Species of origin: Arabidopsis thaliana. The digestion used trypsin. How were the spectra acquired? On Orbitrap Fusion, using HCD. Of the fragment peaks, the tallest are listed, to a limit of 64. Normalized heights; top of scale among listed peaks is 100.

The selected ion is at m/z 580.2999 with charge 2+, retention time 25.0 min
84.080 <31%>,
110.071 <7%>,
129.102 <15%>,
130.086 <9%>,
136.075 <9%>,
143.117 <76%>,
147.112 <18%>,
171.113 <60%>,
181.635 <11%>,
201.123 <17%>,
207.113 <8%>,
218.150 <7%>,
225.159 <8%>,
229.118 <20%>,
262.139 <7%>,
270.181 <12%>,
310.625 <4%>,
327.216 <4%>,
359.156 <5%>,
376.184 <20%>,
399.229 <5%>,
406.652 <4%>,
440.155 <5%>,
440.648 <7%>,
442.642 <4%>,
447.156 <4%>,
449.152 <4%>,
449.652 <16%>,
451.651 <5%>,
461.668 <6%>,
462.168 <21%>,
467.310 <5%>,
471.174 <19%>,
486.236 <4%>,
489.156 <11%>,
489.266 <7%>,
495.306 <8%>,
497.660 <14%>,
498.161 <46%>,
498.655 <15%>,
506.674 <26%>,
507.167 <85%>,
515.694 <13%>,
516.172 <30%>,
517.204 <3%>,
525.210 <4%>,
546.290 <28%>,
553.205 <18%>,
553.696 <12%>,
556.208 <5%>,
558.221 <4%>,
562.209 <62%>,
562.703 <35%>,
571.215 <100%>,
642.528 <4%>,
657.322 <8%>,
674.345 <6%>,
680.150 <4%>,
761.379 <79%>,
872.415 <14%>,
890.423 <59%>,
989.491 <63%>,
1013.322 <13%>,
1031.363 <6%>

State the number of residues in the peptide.
The peptide is 11 residues long.

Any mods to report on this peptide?
No.

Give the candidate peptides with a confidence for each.
AVVESQGLNDK
Confidence in the match: 0.99
Alternatives: none

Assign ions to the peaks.
147.112 = y1 +K, 262.139 = y2 +D, 376.184 = y3 +N, 489.266 = y4 +L, 546.290 = y5 +G, 674.345 = y6 +Q, 761.379 = y7 +S, 890.423 = y8 +E, 989.491 = y9 +V, 171.113 = b2 +AV, 270.181 = b3 +V, 399.229 = b4 +E, 129.102 = y1-H2O, 130.086 = y1-NH3, 359.156 = y3-NH3, 657.322 = y6-NH3, 872.415 = y8-H2O, 486.236 = y9-H2O++, 143.117 = a2, 84.080 = imm. K-NH3